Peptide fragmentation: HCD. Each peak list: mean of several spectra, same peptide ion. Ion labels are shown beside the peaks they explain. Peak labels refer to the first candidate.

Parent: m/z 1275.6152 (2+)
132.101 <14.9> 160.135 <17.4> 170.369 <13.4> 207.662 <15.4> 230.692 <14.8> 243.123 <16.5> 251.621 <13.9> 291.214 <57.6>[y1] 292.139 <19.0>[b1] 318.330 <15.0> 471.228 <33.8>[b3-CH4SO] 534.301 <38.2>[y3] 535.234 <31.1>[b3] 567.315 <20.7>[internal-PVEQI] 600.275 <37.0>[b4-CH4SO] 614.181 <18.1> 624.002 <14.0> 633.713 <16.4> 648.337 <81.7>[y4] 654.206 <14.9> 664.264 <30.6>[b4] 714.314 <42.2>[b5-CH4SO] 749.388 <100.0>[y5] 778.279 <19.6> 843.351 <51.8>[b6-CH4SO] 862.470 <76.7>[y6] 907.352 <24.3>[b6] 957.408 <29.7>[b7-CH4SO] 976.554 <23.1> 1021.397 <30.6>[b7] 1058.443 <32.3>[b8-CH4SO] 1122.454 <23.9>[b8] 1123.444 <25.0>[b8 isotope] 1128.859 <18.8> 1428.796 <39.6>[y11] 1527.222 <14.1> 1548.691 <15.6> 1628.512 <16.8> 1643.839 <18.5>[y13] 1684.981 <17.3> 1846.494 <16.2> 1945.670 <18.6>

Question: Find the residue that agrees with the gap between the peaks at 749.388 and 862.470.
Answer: The match is leucine or isoleucine (L/I): gap 113.082, residue mass 113.084.

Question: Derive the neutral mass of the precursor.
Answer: Neutral mass: 2549.216 Da; formula: (m/z − 1.00728) × 2.

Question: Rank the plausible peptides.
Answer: [iTRAQ4plex]-M[Oxidation]NEENENTPVEQILTNNEK[iTRAQ4plex]
Assignment confidence: very strong, 99%

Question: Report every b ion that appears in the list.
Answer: b1, b3, b4, b6, b7 and b8.

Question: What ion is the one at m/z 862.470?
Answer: m/z 862.470, ion y6, the last 6 residues (LTNNEK), charge 1+.

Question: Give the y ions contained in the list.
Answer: y1, y3, y4, y5, y6, y11 and y13.